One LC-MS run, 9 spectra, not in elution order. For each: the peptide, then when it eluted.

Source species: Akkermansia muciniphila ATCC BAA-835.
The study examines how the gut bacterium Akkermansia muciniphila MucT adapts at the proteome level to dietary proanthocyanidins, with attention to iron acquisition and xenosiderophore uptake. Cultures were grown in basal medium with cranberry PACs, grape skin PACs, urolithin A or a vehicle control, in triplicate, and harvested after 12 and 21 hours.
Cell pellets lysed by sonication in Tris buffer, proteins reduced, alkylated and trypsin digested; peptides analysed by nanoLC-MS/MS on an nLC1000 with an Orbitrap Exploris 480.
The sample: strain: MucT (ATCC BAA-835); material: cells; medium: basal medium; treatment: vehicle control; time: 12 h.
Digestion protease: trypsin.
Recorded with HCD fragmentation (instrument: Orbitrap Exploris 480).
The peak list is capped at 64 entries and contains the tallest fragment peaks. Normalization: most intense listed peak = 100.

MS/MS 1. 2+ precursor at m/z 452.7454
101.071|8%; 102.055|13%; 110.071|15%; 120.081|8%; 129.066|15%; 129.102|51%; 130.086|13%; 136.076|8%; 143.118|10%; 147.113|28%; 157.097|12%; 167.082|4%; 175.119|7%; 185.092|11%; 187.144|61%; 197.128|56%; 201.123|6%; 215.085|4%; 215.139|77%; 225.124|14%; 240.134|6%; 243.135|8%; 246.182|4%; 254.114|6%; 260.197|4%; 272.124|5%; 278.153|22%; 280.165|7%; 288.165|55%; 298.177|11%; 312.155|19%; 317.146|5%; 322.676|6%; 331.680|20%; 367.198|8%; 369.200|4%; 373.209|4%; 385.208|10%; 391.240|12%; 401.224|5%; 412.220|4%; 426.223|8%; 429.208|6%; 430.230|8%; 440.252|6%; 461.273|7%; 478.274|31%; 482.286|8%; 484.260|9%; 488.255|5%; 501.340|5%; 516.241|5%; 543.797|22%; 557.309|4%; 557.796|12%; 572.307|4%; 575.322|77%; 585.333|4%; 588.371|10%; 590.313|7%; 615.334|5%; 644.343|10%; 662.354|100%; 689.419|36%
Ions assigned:
  147.113 y(1)+
  278.153 y(2)+
  391.240 y(3)+
  478.274 y(4)+
  575.322 y(5)+
  288.165 y(5)++
  662.354 y(6)+
  331.680 y(6)++
  243.135 b(2)+
  129.102 y(1)-H2O+
  130.086 y(1)-NH3+
  557.309 y(5)-H2O+
  644.343 y(6)-H2O+
  322.676 y(6)-H2O++
  225.124 b(2)-H2O+
  312.155 b(3)-H2O+
  102.055 a(1)+
  215.139 a(2)+
  157.097 internal SP-CO
  167.082 internal SP-H2O
  185.092 internal SP
  201.123 internal IS
  254.114 internal SPS-H2O
  272.124 internal SPS
  280.165 internal ISP-H2O
  298.177 internal ISP
  385.208 internal ISPS
Call: EISPSLMK
P(correct): 99%
Retention time: 19.5 min

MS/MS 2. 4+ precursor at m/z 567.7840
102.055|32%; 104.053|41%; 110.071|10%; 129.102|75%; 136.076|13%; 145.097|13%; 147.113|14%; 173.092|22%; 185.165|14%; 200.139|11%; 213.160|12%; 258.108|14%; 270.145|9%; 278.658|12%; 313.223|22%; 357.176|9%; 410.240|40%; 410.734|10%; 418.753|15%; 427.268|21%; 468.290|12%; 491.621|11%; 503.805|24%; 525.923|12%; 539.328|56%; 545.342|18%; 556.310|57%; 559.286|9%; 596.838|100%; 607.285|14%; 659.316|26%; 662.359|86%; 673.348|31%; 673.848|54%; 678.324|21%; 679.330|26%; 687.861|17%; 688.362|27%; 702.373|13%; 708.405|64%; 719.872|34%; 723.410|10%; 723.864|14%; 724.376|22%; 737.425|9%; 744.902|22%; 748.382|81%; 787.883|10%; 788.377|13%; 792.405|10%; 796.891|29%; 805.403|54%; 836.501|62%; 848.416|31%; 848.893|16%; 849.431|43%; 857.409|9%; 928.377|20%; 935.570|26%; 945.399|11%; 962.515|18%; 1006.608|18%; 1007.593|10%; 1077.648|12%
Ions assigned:
  147.113 y(1)+
  545.342 y(4)+
  708.405 y(5)+
  836.501 y(6)+
  418.753 y(6)++
  935.570 y(7)+
  468.290 y(7)++
  1006.608 y(8)+
  503.805 y(8)++
  1077.648 y(9)+
  539.328 y(9)++
  596.838 y(10)++
  662.359 y(11)++
  719.872 y(12)++
  748.382 y(13)++
  805.403 y(14)++
  200.139 b(2)+
  313.223 b(3)+
  427.268 b(4)+
  556.310 b(5)+
  278.658 b(5)++
  659.316 b(6)+
  945.399 b(9)+
  129.102 y(1)-H2O+
  796.891 y(14)-NH3++
  410.240 b(4)-NH3+
  270.145 b(5)-NH3++
  928.377 b(9)-NH3+
  258.108 internal DAA
  357.176 internal LNE
  102.055 immonium E
  104.053 immonium M
  136.076 immonium Y
Call: KALNECNGDMDAAVKYLREK
P(correct): 99%
Retention time: 26.3 min

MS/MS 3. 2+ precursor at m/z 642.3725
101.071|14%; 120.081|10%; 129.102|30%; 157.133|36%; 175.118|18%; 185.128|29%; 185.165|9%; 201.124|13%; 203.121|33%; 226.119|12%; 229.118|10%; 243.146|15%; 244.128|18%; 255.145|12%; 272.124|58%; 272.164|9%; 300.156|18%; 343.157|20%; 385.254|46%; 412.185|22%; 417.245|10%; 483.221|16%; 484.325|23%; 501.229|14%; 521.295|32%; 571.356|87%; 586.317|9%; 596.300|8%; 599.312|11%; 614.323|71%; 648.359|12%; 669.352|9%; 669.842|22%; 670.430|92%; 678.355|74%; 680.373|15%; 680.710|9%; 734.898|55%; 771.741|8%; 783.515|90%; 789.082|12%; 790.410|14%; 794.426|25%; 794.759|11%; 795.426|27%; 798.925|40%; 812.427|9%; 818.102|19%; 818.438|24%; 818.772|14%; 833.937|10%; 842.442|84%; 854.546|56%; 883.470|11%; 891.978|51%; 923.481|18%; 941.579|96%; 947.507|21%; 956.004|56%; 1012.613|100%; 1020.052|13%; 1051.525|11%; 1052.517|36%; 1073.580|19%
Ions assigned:
  175.118 y(1)+
  385.254 y(3)+
  484.325 y(4)+
  571.356 y(5)+
  670.430 y(6)+
  783.515 y(7)+
  854.546 y(8)+
  941.579 y(9)+
  1012.613 y(10)+
  272.124 b(3)+
  343.157 b(4)+
  501.229 b(6)+
  614.323 b(7)+
  412.185 b(5)-H2O+
  483.221 b(6)-H2O+
  596.300 b(7)-H2O+
  244.128 a(3)+
  586.317 a(7)+
  157.133 internal AL-CO
  185.128 internal AL
Call: DGVASALVSVPLR
P(correct): 99%
Retention time: 33.1 min

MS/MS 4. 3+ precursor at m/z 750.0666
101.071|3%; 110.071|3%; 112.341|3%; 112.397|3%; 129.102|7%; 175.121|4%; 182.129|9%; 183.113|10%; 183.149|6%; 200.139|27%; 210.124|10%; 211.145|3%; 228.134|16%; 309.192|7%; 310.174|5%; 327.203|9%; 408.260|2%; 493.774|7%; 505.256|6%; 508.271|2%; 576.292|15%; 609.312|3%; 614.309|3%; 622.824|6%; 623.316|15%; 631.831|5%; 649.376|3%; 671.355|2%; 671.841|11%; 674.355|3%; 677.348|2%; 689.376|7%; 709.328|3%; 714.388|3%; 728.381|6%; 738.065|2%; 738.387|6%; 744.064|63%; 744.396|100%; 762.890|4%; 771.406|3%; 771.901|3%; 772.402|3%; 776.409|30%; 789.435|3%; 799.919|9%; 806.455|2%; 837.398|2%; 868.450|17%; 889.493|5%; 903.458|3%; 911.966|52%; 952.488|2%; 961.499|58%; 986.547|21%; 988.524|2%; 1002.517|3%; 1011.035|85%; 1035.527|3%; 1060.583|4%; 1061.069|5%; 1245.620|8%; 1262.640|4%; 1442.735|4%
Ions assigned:
  175.121 y(1)+
  505.256 y(4)+
  576.292 y(5)+
  689.376 y(6)+
  776.409 y(7)+
  889.493 y(8)+
  986.547 y(9)+
  493.774 y(9)++
  1442.735 y(13)+
  799.919 y(14)++
  868.450 y(15)++
  911.966 y(16)++
  961.499 y(17)++
  1011.035 y(18)++
  674.355 y(18)+++
  228.134 b(2)+
  327.203 b(3)+
  806.455 b(7)+
  1262.640 b(11)+
  631.831 b(11)++
  903.458 y(16)-NH3++
  952.488 y(17)-H2O++
  1002.517 y(18)-NH3++
  210.124 b(2)-H2O+
  309.192 b(3)-H2O+
  310.174 b(3)-NH3+
  408.260 b(4)-H2O+
  789.435 b(7)-NH3+
  508.271 b(9)-NH3++
  1245.620 b(11)-NH3+
  622.824 b(11)-H2O++
  623.316 b(11)-NH3++
  671.355 b(12)-H2O++
  671.841 b(12)-NH3++
  728.381 b(13)-NH3++
  771.406 b(14)-H2O++
  771.901 b(14)-NH3++
  101.071 a(1)+
  200.139 a(2)+
  744.064 p-H2O+++
  744.396 p-NH3+++
  183.149 internal PI-CO
  211.145 internal PI
  110.071 immonium H
  772.402 b(14)-NH3++ M+1
Call: QVVVSHRPETEPISLAAQMR
P(correct): 99%
Retention time: 23.6 min

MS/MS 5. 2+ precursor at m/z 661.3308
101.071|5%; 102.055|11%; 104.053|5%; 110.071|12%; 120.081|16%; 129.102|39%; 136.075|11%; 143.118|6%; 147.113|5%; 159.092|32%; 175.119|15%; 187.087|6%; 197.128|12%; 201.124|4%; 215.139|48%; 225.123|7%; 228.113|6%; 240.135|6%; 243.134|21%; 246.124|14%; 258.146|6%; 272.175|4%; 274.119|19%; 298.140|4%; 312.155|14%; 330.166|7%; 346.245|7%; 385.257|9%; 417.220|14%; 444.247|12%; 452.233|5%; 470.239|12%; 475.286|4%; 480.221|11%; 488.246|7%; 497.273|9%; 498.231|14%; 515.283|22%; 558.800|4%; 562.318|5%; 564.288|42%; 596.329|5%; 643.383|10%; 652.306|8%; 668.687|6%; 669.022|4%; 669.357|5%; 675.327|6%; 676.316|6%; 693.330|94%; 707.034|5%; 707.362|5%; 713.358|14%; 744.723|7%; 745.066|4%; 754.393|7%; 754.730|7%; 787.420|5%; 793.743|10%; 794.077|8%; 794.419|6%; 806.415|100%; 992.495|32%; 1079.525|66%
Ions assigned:
  175.119 y(1)+
  417.220 y(3)+
  564.288 y(4)+
  693.330 y(5)+
  806.415 y(6)+
  992.495 y(7)+
  1079.525 y(8)+
  243.134 b(2)+
  330.166 b(3)+
  675.327 y(5)-H2O+
  225.123 b(2)-H2O+
  312.155 b(3)-H2O+
  498.231 b(4)-H2O+
  102.055 a(1)+
  215.139 a(2)+
  201.124 internal LS
  246.124 internal SW-CO
  274.119 internal SW
  101.071 immonium Q
  120.081 immonium F
  159.092 immonium W
Call: ELSWLEFNQR
P(correct): 99%
Retention time: 37.3 min

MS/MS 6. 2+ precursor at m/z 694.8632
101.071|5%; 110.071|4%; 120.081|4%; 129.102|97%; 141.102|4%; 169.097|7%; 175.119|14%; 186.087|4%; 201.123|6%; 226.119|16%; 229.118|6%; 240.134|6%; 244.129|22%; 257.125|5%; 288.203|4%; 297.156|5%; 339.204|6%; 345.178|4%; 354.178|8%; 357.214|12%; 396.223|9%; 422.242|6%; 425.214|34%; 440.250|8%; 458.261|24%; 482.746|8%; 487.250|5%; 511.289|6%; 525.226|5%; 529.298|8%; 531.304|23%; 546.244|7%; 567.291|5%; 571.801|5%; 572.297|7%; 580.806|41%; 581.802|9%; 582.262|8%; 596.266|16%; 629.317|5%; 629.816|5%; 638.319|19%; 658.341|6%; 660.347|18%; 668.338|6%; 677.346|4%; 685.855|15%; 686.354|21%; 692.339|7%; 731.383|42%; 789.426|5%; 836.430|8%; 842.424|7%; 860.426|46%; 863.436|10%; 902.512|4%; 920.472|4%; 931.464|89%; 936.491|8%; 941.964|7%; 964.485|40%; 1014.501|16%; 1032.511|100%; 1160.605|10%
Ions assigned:
  175.119 y(1)+
  288.203 y(2)+
  531.304 y(4)+
  660.347 y(5)+
  731.383 y(6)+
  860.426 y(7)+
  931.464 y(8)+
  1032.511 y(9)+
  1160.605 y(10)+
  580.806 y(10)++
  638.319 y(11)++
  229.118 b(2)+
  357.214 b(3)+
  458.261 b(4)+
  529.298 b(5)+
  658.341 b(6)+
  1014.501 y(9)-H2O+
  571.801 y(10)-H2O++
  572.297 y(10)-NH3++
  629.317 y(11)-H2O++
  339.204 b(3)-H2O+
  440.250 b(4)-H2O+
  511.289 b(5)-H2O+
  201.123 a(2)+
  685.855 p-H2O++
  686.354 p-NH3++
  244.129 internal DK
  345.178 internal DKT
  629.816 y(11)-H2O++ M+1
Call: LDKTAEAEGWLR
P(correct): 99%
Retention time: 24.4 min

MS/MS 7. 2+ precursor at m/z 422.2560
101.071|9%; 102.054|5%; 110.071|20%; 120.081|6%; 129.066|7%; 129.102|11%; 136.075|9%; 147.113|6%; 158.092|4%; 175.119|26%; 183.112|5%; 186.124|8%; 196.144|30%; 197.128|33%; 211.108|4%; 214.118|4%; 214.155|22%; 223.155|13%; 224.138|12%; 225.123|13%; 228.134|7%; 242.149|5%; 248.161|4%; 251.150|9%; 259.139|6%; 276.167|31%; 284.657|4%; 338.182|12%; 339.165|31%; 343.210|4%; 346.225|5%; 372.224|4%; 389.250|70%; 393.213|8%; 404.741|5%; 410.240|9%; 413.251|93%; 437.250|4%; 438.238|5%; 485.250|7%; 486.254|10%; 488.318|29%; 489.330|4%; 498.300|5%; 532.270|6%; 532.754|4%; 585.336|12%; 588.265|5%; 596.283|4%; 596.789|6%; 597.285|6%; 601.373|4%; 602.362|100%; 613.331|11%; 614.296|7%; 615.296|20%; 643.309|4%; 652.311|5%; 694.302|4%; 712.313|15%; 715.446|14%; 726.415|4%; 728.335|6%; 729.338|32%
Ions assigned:
  175.119 y(1)+
  276.167 y(2)+
  389.250 y(3)+
  488.318 y(4)+
  602.362 y(5)+
  715.446 y(6)+
  242.149 b(2)+
  158.092 y(1)-NH3+
  259.139 y(2)-NH3+
  372.224 y(3)-NH3+
  585.336 y(5)-NH3+
  224.138 b(2)-H2O+
  225.123 b(2)-NH3+
  338.182 b(3)-H2O+
  339.165 b(3)-NH3+
  437.250 b(4)-H2O+
  438.238 b(4)-NH3+
  101.071 a(1)+
  214.155 a(2)+
  413.251 p-H2O++
  186.124 internal NV-CO
  214.118 internal NV
  228.134 internal LN
Call: QLNVLTR
P(correct): 99%
Retention time: 18.6 min

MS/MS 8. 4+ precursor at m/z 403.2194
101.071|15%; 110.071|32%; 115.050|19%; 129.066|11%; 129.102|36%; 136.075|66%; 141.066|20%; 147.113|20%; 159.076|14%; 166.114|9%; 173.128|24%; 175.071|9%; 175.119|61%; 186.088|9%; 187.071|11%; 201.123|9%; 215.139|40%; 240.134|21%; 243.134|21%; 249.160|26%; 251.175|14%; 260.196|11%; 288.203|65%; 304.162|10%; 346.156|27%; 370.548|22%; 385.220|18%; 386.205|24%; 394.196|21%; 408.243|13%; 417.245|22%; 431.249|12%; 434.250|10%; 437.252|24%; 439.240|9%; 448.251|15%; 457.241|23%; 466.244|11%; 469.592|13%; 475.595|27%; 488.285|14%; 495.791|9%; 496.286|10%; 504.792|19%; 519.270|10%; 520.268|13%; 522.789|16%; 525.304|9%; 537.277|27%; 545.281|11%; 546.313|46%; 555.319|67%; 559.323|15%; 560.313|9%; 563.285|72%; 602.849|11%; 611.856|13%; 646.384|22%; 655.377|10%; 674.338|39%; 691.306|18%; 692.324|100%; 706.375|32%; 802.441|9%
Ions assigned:
  175.119 y(1)+
  166.114 y(2)++
  448.251 y(7)++
  504.792 y(8)++
  555.319 y(9)++
  370.548 y(9)+++
  611.856 y(10)++
  408.243 y(10)+++
  655.377 y(11)++
  437.252 y(11)+++
  475.595 y(12)+++
  115.050 b(2)+
  186.088 b(3)+
  243.134 y(4)-H2O++
  495.791 y(8)-H2O++
  496.286 y(8)-NH3++
  546.313 y(9)-H2O++
  602.849 y(10)-H2O++
  110.071 immonium H
Call: GGADSITLHVRGDRR
P(correct): 99%
Retention time: 12.0 min

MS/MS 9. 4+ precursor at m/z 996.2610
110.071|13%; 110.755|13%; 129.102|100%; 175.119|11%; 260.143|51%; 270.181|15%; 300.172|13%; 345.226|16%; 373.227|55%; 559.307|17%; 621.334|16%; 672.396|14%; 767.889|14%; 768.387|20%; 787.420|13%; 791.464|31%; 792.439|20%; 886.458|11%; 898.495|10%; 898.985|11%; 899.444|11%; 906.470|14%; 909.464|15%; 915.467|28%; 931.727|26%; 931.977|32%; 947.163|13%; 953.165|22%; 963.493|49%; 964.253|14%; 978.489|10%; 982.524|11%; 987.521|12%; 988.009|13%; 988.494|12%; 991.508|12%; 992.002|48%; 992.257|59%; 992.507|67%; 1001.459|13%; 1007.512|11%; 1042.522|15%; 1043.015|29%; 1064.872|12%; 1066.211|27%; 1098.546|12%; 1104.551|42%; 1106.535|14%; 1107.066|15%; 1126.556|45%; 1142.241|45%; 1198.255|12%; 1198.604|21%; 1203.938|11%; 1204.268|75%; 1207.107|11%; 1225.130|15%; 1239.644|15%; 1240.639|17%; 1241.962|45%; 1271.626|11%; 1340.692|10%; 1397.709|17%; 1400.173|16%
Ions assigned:
  175.119 y(1)+
  345.226 y(3)+
  621.334 y(5)+
  906.470 y(8)+
  963.493 y(9)+
  1126.556 y(10)+
  1239.644 y(11)+
  1340.692 y(12)+
  1397.709 y(13)+
  767.889 y(14)++
  992.002 y(18)++
  1042.522 y(19)++
  1203.938 y(32)+++
  260.143 b(2)+
  373.227 b(3)+
  559.307 b(4)+
  672.396 b(5)+
  787.420 b(6)+
  110.071 immonium H
  768.387 y(14)++ M+1
  992.507 y(18)++ M+1
  1043.015 y(19)++ M+1
  1240.639 y(11)+ M+1
Call: MKIWLDGKLVEQEEAKTSVFDHGTLYGDGIFEGIR
P(correct): 99%
Retention time: 38.5 min